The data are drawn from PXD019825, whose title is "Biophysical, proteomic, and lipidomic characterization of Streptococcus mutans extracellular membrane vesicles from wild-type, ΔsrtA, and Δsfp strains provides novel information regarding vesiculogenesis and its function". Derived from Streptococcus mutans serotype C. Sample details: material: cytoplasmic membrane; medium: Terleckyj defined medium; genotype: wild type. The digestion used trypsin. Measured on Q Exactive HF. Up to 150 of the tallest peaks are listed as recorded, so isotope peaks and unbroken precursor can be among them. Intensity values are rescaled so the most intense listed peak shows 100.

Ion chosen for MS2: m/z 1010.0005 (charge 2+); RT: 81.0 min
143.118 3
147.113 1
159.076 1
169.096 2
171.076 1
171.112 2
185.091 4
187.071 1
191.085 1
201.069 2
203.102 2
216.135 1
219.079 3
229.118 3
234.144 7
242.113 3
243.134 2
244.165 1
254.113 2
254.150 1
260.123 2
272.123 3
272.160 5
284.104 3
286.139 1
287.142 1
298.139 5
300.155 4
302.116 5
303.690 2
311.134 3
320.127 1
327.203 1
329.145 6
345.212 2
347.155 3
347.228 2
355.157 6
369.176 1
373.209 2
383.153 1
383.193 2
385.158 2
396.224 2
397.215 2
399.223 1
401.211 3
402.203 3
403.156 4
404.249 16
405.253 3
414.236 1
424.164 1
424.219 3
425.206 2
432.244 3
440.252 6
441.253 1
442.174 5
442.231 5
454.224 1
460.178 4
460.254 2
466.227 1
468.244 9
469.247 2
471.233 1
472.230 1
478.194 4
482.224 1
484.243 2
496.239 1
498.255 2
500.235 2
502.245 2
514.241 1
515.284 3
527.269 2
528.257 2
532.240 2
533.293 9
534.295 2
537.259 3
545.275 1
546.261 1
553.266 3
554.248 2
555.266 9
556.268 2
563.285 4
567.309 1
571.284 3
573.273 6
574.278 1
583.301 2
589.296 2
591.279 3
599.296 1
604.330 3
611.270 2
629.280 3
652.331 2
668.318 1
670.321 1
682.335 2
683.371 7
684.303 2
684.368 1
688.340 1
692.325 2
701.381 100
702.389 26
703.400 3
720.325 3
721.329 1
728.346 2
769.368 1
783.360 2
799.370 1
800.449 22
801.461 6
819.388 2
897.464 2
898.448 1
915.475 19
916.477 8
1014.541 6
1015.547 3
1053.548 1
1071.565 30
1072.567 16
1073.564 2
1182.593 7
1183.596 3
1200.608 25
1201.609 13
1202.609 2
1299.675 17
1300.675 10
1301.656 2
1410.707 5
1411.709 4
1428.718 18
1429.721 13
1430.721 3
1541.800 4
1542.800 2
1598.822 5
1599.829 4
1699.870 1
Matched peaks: y(1) at 147.113 | y(2) at 234.144 | y(3) at 347.228 | y(4) at 404.249 | y(5) at 533.293 | y(6) at 604.330 | y(7) at 701.381 | y(8) at 800.449 | y(9) at 915.475 | y(10) at 1014.541 | y(11) at 1071.565 | y(12) at 1200.608 | y(13) at 1299.675 | y(14) at 1428.718 | y(15) at 1541.800 | y(16) at 1598.822 | y(17) at 1699.870 | b(2) at 219.079 | b(3) at 320.127 | b(5) at 478.194 | b(6) at 591.279 | b(7) at 720.325 | b(8) at 819.388 | y(2)-H2O at 216.135 | y(5)-H2O at 515.284 | y(7)-H2O at 683.371 | y(9)-H2O at 897.464 | y(9)-NH3 at 898.448 | y(11)-H2O at 1053.548 | y(12)-H2O at 1182.593 | y(14)-H2O at 1410.707 | b(2)-H2O at 201.069 | b(3)-H2O at 302.116 | b(6)-H2O at 573.273 | a(2) at 191.085 | a(6) at 563.285 | a(7) at 692.325 | internal-GI-CO at 143.118 | internal-TG at 159.076 | internal-PA at 169.096 | internal-GI at 171.112 | internal-TT-H2O at 185.091 | internal-EG at 187.071 | internal-TT at 203.102 | internal-EV at 229.118 | internal-TTG-H2O at 242.113 | internal-IE at 243.134 | internal-TGI-H2O at 254.150 | internal-TTG at 260.123 | internal-GVD at 272.123 | internal-TGI at 272.160 | internal-VEG at 286.139 | internal-PAE at 298.139 | internal-GIE at 300.155 | internal-STTG at 347.155 | internal-PAEG at 355.157 | internal-TTGI at 373.209 | internal-DVPA at 383.193 | internal-GIEV at 399.223 | internal-PAEGL at 468.244 | y(4) M+1 at 405.253 | internal-PAEGL M+1 at 469.247 | y(5) M+1 at 534.295 | b(6)-H2O M+1 at 574.278 | y(7)-H2O M+1 at 684.368 | y(7) M+1 at 702.389 | b(7) M+1 at 721.329 | y(9) M+1 at 916.477 | y(10) M+1 at 1015.547 | y(11) M+1 at 1072.567 | y(11) M+2 at 1073.564 | y(12)-H2O M+1 at 1183.596 | y(12) M+1 at 1201.609 | y(12) M+2 at 1202.609 | y(13) M+1 at 1300.675 | y(14)-H2O M+1 at 1411.709 | y(14) M+1 at 1429.721 | y(14) M+2 at 1430.721 | y(15) M+1 at 1542.800 | y(16) M+1 at 1599.829
Rank 1: MSTTGIEVEGVDVPAEGLSK (confident)
Intensity explained: 77% | Bonds covered: 18 of 19 | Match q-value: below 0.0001 | Order not fixed by the main ion series: M1-S2